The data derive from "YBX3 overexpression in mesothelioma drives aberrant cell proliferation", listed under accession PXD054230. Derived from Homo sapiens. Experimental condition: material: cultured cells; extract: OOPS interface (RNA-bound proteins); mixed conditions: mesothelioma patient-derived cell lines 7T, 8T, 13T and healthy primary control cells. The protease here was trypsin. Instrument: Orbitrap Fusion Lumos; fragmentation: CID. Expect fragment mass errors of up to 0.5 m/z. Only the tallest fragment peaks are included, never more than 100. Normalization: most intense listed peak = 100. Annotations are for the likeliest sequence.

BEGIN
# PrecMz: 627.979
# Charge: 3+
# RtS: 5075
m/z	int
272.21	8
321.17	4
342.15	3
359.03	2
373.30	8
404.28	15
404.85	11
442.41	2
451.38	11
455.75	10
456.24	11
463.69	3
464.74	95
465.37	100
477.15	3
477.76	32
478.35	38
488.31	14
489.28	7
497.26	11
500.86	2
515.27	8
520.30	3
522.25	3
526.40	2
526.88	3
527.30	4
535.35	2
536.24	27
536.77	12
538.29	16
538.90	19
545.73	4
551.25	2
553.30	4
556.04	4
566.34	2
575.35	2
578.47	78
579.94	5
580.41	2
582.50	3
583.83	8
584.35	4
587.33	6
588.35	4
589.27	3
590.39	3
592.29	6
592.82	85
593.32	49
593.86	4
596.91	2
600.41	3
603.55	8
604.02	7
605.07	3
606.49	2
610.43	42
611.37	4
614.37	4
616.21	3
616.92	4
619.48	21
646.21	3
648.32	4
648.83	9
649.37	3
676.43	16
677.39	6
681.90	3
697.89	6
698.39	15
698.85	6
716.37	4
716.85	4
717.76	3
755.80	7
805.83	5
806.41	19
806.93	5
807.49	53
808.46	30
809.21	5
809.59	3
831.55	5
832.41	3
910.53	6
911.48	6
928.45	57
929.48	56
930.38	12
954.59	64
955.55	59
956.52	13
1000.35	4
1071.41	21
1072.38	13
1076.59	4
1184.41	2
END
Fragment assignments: 272.21 (y2 +PR); 373.30 (y3 +T); 488.31 (y4 +D); 587.33 (y5 +V); 716.37 (y6 +E); 928.45 (y8 +PD); 464.74 (y8(2+)); 538.29 (y9(2+) +F); 676.43 (b3 +(tmtpro)-LEE); 807.49 (b4 +M); 404.28 (b4(2+)); 954.59 (b5 +F); 477.76 (b5(2+)); 583.83 (b7(2+) +PD); 455.75 (y8-18(2+)); 677.39 (b3+i); 808.46 (b4+i)
Interpretation: (tmtpro)-LEEMFPDEVDTPR
ID confidence: very high
Competing matches: -
Modifications: a TMTpro tag on the N-terminus
Molecular formula: C76[13C]7H129N17[15N]2O28S
Theoretical neutral mass: 1880.9151 Da
Protein: Pre-rRNA-processing protein TSR1 homolog (TSR1, Q2NL82)
Residues: 480-492